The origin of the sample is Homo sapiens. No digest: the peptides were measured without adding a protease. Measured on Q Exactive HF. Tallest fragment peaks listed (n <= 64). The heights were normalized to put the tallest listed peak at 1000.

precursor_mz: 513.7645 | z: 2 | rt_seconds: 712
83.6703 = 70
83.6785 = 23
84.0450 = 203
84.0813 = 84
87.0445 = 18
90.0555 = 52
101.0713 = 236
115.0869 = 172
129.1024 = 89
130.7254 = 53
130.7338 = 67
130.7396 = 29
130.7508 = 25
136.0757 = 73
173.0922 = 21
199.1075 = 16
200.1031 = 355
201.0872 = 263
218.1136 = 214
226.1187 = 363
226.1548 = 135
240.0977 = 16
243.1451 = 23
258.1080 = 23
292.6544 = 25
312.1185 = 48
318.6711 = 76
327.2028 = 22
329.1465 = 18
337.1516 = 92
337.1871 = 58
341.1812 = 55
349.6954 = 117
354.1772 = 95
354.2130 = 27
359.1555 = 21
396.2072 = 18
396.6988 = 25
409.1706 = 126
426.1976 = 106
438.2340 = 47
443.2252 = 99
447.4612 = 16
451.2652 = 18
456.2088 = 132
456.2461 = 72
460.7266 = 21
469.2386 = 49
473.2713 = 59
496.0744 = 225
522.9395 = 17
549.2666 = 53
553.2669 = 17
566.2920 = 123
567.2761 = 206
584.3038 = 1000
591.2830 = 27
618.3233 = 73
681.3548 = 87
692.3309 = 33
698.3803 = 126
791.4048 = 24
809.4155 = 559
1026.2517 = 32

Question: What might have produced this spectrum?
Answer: KPTEQPQQA 0.99

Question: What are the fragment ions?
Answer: {"b5": 584.3038, "b7": 809.4155, "internal QP": 226.1187, "y2-H2O": 200.1031, "y2-NH3": 201.0872, "imm. Q": 101.0713, "y2": 218.1136, "b5-NH3": 567.2761, "imm. E-H2O": 84.0450, "b2": 226.1548, "internal PTEQ": 456.2088, "b5-H2O": 566.2920, "y4-NH3": 426.1976, "y4": 443.2252, "internal QPQ": 354.1772, "b6": 681.3548, "imm. K-NH3": 84.0813, "b4": 456.2461, "b6(2+)": 341.1812, "y1": 90.0555, "b8(2+)": 469.2386, "b4-H2O": 438.2340, "b7-NH3(2+)": 396.6988, "b5(2+)": 292.6544, "b7-H2O": 791.4048, "internal EQ": 258.1080, "b3": 327.2028, "internal TEQ": 359.1555, "b8-NH3(2+)": 460.7266, "y3-NH3": 329.1465, "b7-H2O(2+)": 396.2072, "internal EQ-H2O": 240.0977, "internal PT": 199.1075}

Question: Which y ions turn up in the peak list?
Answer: y1, y2 and y4.

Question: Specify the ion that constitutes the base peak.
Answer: Ion: b5. m/z: 584.3038. Corresponds to the first 5 residues (KPTEQ), charge 1+.

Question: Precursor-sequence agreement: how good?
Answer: The m/z should be 513.7644 in theory, so the error is +0.3 ppm.